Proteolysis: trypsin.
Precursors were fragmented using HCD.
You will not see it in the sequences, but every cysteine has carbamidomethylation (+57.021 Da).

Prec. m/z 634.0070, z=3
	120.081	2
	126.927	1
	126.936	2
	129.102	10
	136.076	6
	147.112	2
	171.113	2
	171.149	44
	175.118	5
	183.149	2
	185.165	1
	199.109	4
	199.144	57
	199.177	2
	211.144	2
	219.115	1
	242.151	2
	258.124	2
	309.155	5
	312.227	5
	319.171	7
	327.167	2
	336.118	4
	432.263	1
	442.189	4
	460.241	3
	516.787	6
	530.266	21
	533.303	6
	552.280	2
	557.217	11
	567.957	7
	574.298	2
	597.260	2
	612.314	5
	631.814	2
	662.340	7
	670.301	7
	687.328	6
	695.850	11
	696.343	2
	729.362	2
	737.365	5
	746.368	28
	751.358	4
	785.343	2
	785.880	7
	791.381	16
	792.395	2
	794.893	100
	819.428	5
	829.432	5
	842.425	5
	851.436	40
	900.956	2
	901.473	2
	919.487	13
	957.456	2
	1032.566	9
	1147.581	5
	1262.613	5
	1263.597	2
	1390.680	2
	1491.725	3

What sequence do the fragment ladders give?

The 3+ precursor at m/z 634.0070 corresponds to a neutral mass of 1898.999 Da.

Take water plus a proton (19.018) as the start and read the y series from the C-terminus:
y1 175.118: +156.100 = R
y3 319.171: +144.053 = a gap that could be G + S
y4 432.263: +113.092 = L/I
y5 533.303: +101.040 = T
y6 662.340: +129.037 = E
y7 791.381: +129.041 = E
y8 919.487: +128.106 = K
y9 1032.566: +113.079 = L/I
y10 1147.581: +115.015 = D
y11 1262.613: +115.032 = D
y12 1390.680: +128.067 = Q
y13 1491.725: +101.045 = T
Spacing between the final y ion and MH+: 408.28 = a gap, left open

Reading from the N-terminal end, the b series starts at a proton (1.007):
b2 199.144: +198.137 = possibly V + V
b3 312.227: +113.083 = L/I

b 312.227 plus y 1491.725 differs from the neutral mass plus two protons by 97.06 = P

Combined: [gap 198.137]LPTQDDLKEETL[gap 144.053]R. These steps give only the mass of each gap. L = Leu or Ile.

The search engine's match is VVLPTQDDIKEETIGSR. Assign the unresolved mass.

VV accounts for the 198.137 gap (calc. 198.137).
GS accounts for the 144.053 gap (calc. 144.053).
The peptide's calculated mass is 1898.995 Da.

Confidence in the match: 99%
Fragment annotation:
mz,ion
171.113,int. IG
171.149,a(2)
175.118,y(1)
183.149,int. LP-CO
199.109,int. PT
199.144,b(2)
211.144,int. LP
309.155,int. PTQ-H2O
312.227,b(3)
319.171,y(3)
327.167,int. PTQ
432.263,y(4)
442.189,int. PTQD
460.241,y(8)++
516.787,y(9)++
530.266,y(14)+++
533.303,y(5)
557.217,int. PTQDD
567.957,y(15)+++
574.298,y(10)++
631.814,y(11)++
662.340,y(6)
670.301,int. PTQDDI
687.328,y(12)-NH3++
695.850,y(12)++
737.365,y(13)-H2O++
746.368,y(13)++
785.880,y(14)-H2O++
791.381,y(7)
794.893,y(14)++
842.425,y(15)-H2O++
851.436,y(15)++
900.956,y(16)++
901.473,y(8)-H2O
919.487,y(8)
1032.566,y(9)
1147.581,y(10)
1262.613,y(11)
1390.680,y(12)
1491.725,y(13)